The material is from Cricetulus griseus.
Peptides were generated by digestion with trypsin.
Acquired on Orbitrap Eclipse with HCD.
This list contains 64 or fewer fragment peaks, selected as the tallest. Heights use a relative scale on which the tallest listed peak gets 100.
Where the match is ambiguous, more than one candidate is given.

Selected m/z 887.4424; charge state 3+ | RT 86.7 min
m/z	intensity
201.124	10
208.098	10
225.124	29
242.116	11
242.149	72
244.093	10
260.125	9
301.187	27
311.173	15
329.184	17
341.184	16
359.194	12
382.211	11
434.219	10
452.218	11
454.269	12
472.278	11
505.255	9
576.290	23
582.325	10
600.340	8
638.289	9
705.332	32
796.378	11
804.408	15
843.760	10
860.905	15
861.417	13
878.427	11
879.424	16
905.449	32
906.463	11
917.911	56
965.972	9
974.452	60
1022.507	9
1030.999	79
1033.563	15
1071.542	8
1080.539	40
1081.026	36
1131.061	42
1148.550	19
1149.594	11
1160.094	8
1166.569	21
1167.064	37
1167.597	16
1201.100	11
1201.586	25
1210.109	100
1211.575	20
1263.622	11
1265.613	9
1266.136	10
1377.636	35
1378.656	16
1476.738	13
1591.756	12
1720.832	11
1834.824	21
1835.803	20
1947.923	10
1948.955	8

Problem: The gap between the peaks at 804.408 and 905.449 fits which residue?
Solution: Measured gap 101.041 versus residue mass 101.048: a match to threonine (T).

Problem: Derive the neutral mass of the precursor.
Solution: The value is 2659.305 Da, the product of (m/z − 1.00728) and 3.

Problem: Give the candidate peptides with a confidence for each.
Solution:
- IQSATVLLNEDVNDDKTVEAAMQR | confident

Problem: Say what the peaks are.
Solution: y3 at 434.219, y4 at 505.255, y5 at 576.290, y6 at 705.332, y7 at 804.408, y8 at 905.449, y9 at 1033.563, y11 at 1263.622, y12 at 1377.636, y13 at 1476.738, y14 at 1591.756, y14++ at 796.378, y15++ at 860.905, y16 at 1834.824, y16++ at 917.911, y17 at 1947.923, y17++ at 974.452, y18++ at 1030.999, y19++ at 1080.539, y20++ at 1131.061, y21++ at 1166.569, y22++ at 1210.109, b2 at 242.149, b3 at 329.184, b6 at 600.340, b16++ at 878.427, y19-H2O++ at 1071.542, y22-H2O++ at 1201.100, y22-NH3++ at 1201.586, y23-NH3++ at 1265.613, b2-NH3 at 225.124, b3-H2O at 311.173, b4-H2O at 382.211, b6-H2O at 582.325, b11-NH3 at 1167.597, a3 at 301.187, internal-TV at 201.124, internal-SAT-H2O at 242.116, internal-NE at 244.093, internal-SAT at 260.125, internal-SATV at 359.194, y21++ 13C at 1167.064

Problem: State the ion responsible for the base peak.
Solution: The ion y22++ gives the peak at m/z 1210.109; it corresponds to the last 22 residues (SATVLLNEDVNDDKTVEAAMQR), charge 2+.

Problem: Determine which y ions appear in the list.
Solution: y3, y4, y5, y6, y7, y8, y9, y11, y12, y13, y14, y15, y16, y17, y18, y19, y20, y21 and y22.

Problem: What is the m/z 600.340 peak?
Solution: m/z 600.340 is assigned as b6, that is, the first 6 residues (IQSATV), charge 1+.

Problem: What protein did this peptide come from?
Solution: F-box only protein 22 (Fbxo22, G3H0C8), residues 287 to 310.